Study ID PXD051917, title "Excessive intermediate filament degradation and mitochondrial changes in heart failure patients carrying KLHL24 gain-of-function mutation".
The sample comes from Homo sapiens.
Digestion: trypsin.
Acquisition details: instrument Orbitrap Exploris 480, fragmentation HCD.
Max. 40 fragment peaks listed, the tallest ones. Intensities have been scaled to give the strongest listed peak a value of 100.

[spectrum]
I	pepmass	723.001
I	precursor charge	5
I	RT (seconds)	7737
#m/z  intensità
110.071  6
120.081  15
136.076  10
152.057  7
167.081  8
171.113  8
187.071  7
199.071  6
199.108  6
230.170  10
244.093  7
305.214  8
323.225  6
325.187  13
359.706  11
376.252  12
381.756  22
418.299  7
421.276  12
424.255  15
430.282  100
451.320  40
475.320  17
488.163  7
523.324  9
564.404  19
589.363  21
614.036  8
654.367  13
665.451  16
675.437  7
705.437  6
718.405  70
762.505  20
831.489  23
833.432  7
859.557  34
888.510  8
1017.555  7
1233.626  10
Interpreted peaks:
mz,ion
171.113,IG internal
187.071,GE internal
199.108,PT internal
244.093,NE internal
305.214,tag ion
325.187,PLN internal
376.252,b1
381.756,y4++
421.276,y5-H2O++
424.255,PLNV internal
430.282,y5++
451.320,y1
475.320,b2
488.163,QDDE internal
523.324,PLNVV internal
564.404,y2
589.363,b3
665.451,y3
718.405,b4
762.505,y4
831.489,b5
859.557,y5
888.510,b6
1017.555,b7
1233.626,b9
Candidate: [+304.2071]-AVNEIGESEPSLPLNVVIQDDEVPPTIK[+304.2071]
How sure: 90%
Could also be: none close
Formula: C148[13C]14H266N34[15N]4O53 | Theoretical neutral mass: 3609.9639 Da | From protein: Titin (TTN, Q8WZ42) | Organism: Homo sapiens | Measured neutral mass: 3609.969 Da